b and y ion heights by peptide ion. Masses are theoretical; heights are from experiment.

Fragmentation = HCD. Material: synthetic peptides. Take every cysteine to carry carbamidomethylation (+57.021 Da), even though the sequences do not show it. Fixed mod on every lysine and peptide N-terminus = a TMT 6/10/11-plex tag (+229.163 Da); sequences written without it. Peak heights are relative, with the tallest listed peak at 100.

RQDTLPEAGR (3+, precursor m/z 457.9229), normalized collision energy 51
(175.119; 50.0) y1
(193.639; 20.0) b1++
(232.140; 7.0) y2
(257.669; 11.0) b2++
(303.178; 42.0) y3
(315.182; 100.0) b3++
(365.706; 9.0) b4++
(386.271; 27.0) b1
(422.248; 4.0) b5++
(432.220; 22.0) y4
(514.330; 5.0) b2
(529.273; 30.0) y5
(629.357; 16.0) b3
(642.357; 5.0) y6
(730.405; 5.0) b4

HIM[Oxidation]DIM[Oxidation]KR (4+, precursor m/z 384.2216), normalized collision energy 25
(175.119; 5.0) y1
(184.118; 17.0) b1++
(240.660; 7.0) b2++
(266.692; 2.0) y2++
(314.178; 8.0) b3++
(367.229; 100.0) b1
(371.691; 15.0) b4++
(389.886; 12.0) y7+++
(396.752; 14.0) y4++
(428.233; 2.0) b5++
(453.922; 2.0) b7+++
(454.265; 38.0) y5++
(480.313; 12.0) b2
(527.783; 31.0) y6++
(584.325; 3.0) y7++
(742.376; 2.0) b4

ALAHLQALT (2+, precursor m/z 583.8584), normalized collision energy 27
(311.697; 8.0) b4++
(368.239; 8.0) b5++
(432.269; 47.0) b6++
(467.787; 100.0) b7++
(485.328; 4.0) b3
(524.329; 33.0) b8++
(622.387; 10.0) b4
(735.471; 10.0) b5
(863.530; 2.0) b6

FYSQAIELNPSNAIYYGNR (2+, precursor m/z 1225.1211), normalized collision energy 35
(175.119; 31.0) y1
(289.162; 5.0) y2
(346.183; 16.0) y3
(377.239; 100.0) b1
(509.247; 17.0) y4
(540.302; 51.0) b2
(627.334; 46.0) b3
(672.310; 16.0) y5
(755.393; 76.0) b4
(826.430; 87.0) b5
(856.431; 12.0) y7
(939.514; 37.0) b6
(970.474; 8.0) y8
(1057.506; 3.0) y9
(1068.556; 43.0) b7
(1154.559; 30.0) y10
(1181.640; 10.0) b8